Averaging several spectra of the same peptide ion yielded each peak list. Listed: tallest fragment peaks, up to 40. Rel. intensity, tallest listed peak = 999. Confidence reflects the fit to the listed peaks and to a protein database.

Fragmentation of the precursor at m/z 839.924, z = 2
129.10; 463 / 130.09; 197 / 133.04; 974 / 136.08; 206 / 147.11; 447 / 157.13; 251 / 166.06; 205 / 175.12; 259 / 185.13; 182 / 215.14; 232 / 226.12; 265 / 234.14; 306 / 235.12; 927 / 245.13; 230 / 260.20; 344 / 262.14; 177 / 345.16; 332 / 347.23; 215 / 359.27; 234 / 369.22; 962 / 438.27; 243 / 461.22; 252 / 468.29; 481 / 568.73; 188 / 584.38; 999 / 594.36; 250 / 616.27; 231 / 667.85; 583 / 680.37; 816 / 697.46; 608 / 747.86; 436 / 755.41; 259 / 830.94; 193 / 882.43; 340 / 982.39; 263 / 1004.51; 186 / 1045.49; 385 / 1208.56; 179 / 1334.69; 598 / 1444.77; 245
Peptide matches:
#1 ALC(cam)PDC(cam)HQPLQVLK	90%
Formula: C72H119N21O21S2 | Intensity explained: 41% | Protein match: Uncharacterized protein YfgJ (yfgJ, P76575) | Protein's organism: Escherichia coli
What each peak is:
129.10; 463 <y1-H2O> / 130.09; 197 <y1-NH3> / 133.04; 974 <imm(C(cam))> / 136.08; 206 <?> / 147.11; 447 <y1> / 157.13; 251 <a2> / 166.06; 205 <?> / 175.12; 259 <?> / 185.13; 182 <b2> / 215.14; 232 <?> / 226.12; 265 <?> / 234.14; 306 <?> / 235.12; 927 <?> / 245.13; 230 <?> / 260.20; 344 <y2> / 262.14; 177 <?> / 345.16; 332 <b3> / 347.23; 215 <?> / 359.27; 234 <y3> / 369.22; 962 <?> / 438.27; 243 <PLQV internal> / 461.22; 252 <?> / 468.29; 481 <?> / 568.73; 188 <?> / 584.38; 999 <?> / 594.36; 250 <?> / 616.27; 231 <?> / 667.85; 583 <y11^2> / 680.37; 816 <?> / 697.46; 608 <y6> / 747.86; 436 <y12^2> / 755.41; 259 <?> / 830.94; 193 <?> / 882.43; 340 <?> / 982.39; 263 <b8> / 1004.51; 186 <?> / 1045.49; 385 <?> / 1208.56; 179 <?> / 1334.69; 598 <y11> / 1444.77; 245 <?>

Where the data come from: organism=Escherichia coli. Ions fragmented via HCD.